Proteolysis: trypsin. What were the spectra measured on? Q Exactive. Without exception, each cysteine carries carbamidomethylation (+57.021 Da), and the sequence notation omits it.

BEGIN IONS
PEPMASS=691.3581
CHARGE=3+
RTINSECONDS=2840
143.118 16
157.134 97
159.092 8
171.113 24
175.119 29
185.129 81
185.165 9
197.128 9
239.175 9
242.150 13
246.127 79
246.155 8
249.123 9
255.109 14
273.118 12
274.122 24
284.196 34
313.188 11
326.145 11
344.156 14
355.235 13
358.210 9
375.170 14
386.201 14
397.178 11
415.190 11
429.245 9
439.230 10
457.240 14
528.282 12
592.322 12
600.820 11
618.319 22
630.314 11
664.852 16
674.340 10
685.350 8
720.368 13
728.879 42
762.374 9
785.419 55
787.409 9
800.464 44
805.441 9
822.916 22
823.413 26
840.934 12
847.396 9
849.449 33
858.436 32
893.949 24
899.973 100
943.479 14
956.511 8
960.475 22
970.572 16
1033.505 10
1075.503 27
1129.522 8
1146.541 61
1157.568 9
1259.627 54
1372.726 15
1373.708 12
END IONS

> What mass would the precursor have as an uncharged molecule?
The value is 2071.052 Da, the product of (m/z − 1.00728) and 3.

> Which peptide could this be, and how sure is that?
CLTQLQQALEGEREQLR
Confidence: firm
Competing matches: none found

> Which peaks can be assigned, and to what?
899.973 [y15(2+)], 246.127 [a2], 785.419 [y13(2+)], 728.879 [y12(2+)], 849.449 [y14(2+)], 175.119 [y1], 274.122 [b2], 664.852 [y11(2+)], 375.170 [b3], 943.479 [b8], 720.368 [y12-17(2+)], 528.282 [y4-17], 840.934 [y14-17(2+)], 600.820 [y10(2+)], 415.190 [int. ERE], 313.188 [int. QAL], 685.350 [parent-18(3+)], 956.511 [y16(2+)]
Probable co-eluting peptide: AIVAAGGSAIIADLNDERGEK, charge 3, m/z 690.70; its peaks: 185.129 [b2], 284.196 [b3], 355.235 [b4], 618.319 [y5], 847.396 [y7], 960.475 [y8], 1075.503 [y9], 1146.541 [y10], 1259.627 [y11]